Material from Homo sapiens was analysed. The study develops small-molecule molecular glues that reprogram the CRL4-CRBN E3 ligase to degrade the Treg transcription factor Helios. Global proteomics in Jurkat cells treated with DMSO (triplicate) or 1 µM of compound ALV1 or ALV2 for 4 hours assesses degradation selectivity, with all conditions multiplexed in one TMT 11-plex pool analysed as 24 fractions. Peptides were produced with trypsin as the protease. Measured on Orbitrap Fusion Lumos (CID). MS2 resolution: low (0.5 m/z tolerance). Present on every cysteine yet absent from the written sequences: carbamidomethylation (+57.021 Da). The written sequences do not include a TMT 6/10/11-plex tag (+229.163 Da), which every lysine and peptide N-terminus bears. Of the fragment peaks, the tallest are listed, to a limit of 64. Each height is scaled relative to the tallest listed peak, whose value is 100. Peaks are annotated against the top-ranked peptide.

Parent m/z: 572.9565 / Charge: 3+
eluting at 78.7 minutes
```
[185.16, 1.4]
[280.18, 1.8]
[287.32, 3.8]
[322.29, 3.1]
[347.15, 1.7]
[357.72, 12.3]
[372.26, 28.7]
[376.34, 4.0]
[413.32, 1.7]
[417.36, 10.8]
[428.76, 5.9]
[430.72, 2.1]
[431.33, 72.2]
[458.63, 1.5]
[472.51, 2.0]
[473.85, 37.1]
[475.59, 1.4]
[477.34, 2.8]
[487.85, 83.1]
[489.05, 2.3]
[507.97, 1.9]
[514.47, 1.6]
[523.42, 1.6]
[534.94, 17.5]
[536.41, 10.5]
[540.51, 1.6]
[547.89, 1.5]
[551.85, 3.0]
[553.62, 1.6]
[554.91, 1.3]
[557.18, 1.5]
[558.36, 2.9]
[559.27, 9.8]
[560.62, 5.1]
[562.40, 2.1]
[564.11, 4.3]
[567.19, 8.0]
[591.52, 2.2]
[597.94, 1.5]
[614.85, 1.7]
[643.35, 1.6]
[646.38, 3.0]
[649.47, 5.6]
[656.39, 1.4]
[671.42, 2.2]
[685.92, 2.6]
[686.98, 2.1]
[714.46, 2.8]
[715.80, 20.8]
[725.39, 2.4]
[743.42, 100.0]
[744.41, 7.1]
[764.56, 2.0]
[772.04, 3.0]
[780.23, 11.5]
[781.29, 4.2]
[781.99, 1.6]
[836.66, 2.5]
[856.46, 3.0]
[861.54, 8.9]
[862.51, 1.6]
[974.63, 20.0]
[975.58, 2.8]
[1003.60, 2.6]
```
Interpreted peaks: 559.27 y5, 646.38 y6 +S, 743.42 y7 +P, 372.26 y7^2+, 856.46 y8 +I, 428.76 y8^2+, 1003.60 y9 +F, 322.29 b3^2+ +FHE, 357.72 b4^2+ +A, 861.54 b5 +F, 431.33 b5^2+, 974.63 b6 +I, 487.85 b6^2+, 536.41 b7^2+ +P, 685.92 b10^2+ +SPD, 772.04 b12^2+ +GD, 725.39 y7-18, 744.41 y7 M+1, 862.51 b5 M+1, 975.58 b6 M+1
Call: FHEAFIPSPDGDR, 99%
Modified residues: only the fixed ones
Chemical formula: C75[13C]4H114N19[15N]O23
Monoisotopic mass: 1715.8470 Da
Bonds covered: 8 of 12
Protein match: DIS3-like exonuclease 2 (DIS3L2, Q8IYB7)
Taxon: Homo sapiens